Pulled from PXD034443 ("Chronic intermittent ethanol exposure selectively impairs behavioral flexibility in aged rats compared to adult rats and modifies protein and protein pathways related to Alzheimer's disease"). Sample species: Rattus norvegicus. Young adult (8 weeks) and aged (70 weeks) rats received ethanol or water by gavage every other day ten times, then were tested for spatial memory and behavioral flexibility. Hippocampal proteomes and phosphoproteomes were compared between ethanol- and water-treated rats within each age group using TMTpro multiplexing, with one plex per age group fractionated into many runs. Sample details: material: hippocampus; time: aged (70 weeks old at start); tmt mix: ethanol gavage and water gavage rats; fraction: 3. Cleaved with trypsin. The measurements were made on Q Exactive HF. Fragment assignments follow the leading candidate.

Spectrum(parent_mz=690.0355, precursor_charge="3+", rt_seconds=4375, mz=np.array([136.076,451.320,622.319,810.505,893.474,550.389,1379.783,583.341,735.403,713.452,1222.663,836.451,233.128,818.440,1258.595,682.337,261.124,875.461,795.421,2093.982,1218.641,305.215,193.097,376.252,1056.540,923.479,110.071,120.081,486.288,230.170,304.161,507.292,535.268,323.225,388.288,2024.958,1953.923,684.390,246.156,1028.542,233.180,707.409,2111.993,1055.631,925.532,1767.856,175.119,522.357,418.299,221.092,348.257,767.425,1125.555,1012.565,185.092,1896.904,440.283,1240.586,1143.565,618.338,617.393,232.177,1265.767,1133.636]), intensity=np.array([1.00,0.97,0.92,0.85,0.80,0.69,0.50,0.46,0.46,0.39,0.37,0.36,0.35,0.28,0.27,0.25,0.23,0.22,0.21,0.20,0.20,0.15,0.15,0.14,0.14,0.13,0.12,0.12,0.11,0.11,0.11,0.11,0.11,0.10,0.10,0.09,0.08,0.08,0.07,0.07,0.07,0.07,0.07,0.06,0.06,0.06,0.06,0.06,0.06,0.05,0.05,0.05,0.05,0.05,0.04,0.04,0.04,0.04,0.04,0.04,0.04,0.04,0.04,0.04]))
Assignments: immonium Y (136.076) | y1 (451.320) | b3 (622.319) | y4 (810.505) | b6 (893.474) | y2 (550.389) | b4 (735.403) | y3 (713.452) | b5 (836.451) | int PY-CO (233.128) | b5-H2O (818.440) | b9 (1258.595) | int PY (261.124) | b6-H2O (875.461) | whole tag (305.215) | int GY-CO (193.097) | b1 (376.252) | b7 (1056.540) | b2 (507.292) | a7 (1028.542) | a4 (707.409) | y5 (925.532) | int GY (221.092) | a1 (348.257) | b8-H2O (1125.555) | y6 (1012.565) | b9-H2O (1240.586) | b8 (1143.565)
Leading candidate: [+304.2071]-AMDITGYSDPYVK[+304.2071]
Match confidence: 0.99
Mods: a TMTpro tag on the N-terminus and a TMTpro tag on K13
Molecular formula: C81[13C]14H148N16[15N]4O28S
Error: +0.1 ppm
Explained intensity: 68%
Backbone bonds with an ion: 12 of 12
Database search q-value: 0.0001
Protein match: Synaptotagmin-6 (Syt6, Q62746)
Neutral mass: 2067.085 Da
Residues whose order the peaks leave open: none